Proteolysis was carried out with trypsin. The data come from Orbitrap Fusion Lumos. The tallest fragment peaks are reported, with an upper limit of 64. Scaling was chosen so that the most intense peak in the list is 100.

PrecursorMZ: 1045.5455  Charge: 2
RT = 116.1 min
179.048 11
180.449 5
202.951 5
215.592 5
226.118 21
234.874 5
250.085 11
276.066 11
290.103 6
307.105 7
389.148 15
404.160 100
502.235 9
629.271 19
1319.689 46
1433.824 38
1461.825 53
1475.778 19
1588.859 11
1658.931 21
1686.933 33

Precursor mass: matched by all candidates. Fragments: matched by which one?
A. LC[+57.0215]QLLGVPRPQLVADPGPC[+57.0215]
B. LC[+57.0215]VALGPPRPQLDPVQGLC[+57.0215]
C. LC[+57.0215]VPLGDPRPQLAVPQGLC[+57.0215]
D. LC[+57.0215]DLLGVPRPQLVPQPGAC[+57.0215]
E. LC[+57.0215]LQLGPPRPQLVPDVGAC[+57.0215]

D. How many b and y ions match? 1 for A, 1 for B, 1 for C, 12 for D and 3 for E.

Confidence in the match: 0.99
Peak identities:
- y1, 179.048
- int PQ, 226.118
- y2, 250.085
- int C[+57.0215]D, 276.066
- y3, 307.105
- b3, 389.148
- y4, 404.160
- b4, 502.235
- y6, 629.271
- y12, 1319.689
- a13, 1433.824
- b13, 1461.825
- y14, 1475.778
- y15, 1588.859
- a15, 1658.931
- b15, 1686.933